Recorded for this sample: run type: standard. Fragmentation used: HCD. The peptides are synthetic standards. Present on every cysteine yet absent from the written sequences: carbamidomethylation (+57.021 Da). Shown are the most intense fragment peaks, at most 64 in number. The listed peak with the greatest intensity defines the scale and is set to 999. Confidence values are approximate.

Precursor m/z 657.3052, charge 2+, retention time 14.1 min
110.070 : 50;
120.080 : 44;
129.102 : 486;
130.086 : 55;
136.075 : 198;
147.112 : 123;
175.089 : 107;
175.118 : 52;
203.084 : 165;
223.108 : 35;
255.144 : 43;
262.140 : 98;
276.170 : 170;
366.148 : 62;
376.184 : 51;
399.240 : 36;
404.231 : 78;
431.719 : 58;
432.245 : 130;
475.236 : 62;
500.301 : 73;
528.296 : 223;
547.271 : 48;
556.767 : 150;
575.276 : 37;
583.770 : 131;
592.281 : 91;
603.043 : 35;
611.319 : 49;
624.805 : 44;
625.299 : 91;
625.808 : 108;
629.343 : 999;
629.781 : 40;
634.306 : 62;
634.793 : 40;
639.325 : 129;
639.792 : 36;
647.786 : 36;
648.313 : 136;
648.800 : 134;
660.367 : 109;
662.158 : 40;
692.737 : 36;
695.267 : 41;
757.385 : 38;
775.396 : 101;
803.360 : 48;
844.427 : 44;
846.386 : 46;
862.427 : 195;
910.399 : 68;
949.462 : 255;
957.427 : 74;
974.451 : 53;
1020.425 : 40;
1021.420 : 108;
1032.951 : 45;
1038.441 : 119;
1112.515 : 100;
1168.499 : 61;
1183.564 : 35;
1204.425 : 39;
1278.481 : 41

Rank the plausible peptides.
1) MAYSSNGKVNDK (0.90)

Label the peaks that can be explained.
y1-18 129.10, y1-17 130.09, immonium Y 136.08, y1 147.11, a2 175.09, b2 203.08, y2 262.14, b3 366.15, y3 376.18, y10-18(2+) 547.27, precursor-17(2+) 648.80, y6 660.37, y7-17 757.39

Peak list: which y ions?
y1, y2, y3 and y6.